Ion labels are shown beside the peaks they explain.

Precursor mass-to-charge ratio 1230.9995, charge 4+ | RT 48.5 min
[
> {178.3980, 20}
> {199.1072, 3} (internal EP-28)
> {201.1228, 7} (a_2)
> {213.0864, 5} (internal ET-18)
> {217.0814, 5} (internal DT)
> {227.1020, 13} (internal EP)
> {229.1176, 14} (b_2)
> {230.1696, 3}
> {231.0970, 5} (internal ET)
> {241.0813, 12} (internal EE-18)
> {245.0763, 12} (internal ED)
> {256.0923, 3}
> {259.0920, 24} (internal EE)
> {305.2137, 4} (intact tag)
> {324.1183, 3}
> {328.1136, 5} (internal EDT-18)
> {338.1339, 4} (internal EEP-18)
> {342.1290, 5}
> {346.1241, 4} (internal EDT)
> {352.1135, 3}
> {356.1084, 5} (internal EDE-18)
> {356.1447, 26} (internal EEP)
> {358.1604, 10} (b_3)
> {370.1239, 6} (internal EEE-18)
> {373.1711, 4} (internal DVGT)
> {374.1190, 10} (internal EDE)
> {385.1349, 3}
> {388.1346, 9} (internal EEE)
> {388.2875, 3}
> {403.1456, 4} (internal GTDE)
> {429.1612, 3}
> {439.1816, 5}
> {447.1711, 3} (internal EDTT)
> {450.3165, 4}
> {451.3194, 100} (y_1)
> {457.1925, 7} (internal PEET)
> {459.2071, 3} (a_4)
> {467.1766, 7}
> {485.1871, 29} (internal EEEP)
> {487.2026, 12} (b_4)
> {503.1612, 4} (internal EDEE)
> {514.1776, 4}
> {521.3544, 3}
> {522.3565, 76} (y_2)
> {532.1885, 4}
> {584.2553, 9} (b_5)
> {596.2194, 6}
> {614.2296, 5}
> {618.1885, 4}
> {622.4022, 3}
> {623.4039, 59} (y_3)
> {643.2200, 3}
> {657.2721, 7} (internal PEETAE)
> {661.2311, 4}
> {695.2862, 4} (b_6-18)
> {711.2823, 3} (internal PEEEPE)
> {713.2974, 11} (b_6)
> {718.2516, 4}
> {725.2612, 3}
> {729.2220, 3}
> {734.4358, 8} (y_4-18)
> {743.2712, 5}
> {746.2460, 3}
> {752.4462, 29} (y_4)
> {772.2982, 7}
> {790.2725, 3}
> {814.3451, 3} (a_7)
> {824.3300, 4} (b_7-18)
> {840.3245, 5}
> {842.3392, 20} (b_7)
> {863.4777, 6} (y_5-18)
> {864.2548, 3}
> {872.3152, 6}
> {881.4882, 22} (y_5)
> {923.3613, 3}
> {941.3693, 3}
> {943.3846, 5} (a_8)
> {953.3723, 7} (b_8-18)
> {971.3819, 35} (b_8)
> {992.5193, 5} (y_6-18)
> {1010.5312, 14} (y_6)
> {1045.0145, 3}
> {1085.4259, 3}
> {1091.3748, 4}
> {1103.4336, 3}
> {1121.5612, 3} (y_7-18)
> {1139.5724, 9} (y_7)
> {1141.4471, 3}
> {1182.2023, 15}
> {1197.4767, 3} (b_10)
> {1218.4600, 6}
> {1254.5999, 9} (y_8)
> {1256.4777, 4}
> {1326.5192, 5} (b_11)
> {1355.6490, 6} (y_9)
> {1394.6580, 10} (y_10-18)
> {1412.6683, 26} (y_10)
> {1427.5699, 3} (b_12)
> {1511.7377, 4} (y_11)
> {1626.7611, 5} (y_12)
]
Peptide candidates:
1. VEEEPEEEPEETAEDTTEDTEQDEDEEMDVGTDEEEETAK(tmtpro) (confidence 0.99)
Mods: a TMTpro tag on K40 | Matched intensity: 80% | Source protein: Endoplasmin (HSP90B1, P14625) | Protein positions: 755-794 | Organism: Homo sapiens | Observed mass: 4919.969 Da

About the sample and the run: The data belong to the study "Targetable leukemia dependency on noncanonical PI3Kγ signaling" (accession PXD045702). Organism(s): Homo sapiens. The study examines the dependency of acute leukemia cells on noncanonical PI3Kγ signaling, including PAK1 as a substrate, and the effects of the PI3Kγ inhibitor eganelisib. These runs are two injections of one TMTpro-18plex multiplexed phosphopeptide-enriched sample, so the conditions are mixed within each run. Recorded for this sample: extract: phosphopeptide enrichment (Fe-NTA). The peptides result from digestion with trypsin. For these measurements the instrument was Orbitrap Fusion Lumos and fragmentation was done by HCD.